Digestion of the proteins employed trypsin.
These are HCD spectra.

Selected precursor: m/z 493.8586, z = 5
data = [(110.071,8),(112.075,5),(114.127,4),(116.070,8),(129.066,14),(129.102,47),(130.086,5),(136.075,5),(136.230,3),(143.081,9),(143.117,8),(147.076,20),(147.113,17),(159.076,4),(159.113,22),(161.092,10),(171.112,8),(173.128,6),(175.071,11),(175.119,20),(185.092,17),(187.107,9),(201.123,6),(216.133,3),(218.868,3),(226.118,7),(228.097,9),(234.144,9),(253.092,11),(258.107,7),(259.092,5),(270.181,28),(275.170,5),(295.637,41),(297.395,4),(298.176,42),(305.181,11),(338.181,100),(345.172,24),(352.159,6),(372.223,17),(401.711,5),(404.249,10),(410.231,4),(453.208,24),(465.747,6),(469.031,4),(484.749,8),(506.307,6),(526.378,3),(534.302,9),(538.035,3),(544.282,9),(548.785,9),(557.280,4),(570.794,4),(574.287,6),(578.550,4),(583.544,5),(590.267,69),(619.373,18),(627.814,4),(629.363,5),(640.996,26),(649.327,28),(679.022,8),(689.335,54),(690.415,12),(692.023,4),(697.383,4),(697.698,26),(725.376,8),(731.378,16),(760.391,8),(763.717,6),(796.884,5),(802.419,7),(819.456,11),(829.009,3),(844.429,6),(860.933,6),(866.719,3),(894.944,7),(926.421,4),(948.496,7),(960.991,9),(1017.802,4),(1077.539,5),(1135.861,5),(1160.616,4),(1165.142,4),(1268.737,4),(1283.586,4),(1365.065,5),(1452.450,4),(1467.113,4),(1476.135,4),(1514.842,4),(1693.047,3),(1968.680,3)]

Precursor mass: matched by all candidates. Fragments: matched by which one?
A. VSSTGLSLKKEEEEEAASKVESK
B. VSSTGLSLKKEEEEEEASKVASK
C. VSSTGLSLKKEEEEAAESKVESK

B. The counts of b and y ions that match are 16 for A, 19 for B and 14 for C.

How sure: confident
Ion assignments:
y1-H2O 129.102
y1-NH3 130.086
y1 147.113
a2 159.113
b2 187.107
y2-H2O 216.133
y2 234.144
y3 305.181
y4 404.249
y8^2+ 410.231
y9-H2O^2+ 465.747
y15^3+ 574.287
y6 619.373
y17^3+ 640.996
y7 690.415
y19^3+ 697.698
y20^3+ 731.378
y21^3+ 760.391
y14^2+ 796.884
y8 819.456
y15^2+ 860.933
y9 948.496
y17^2+ 960.991
y10 1077.539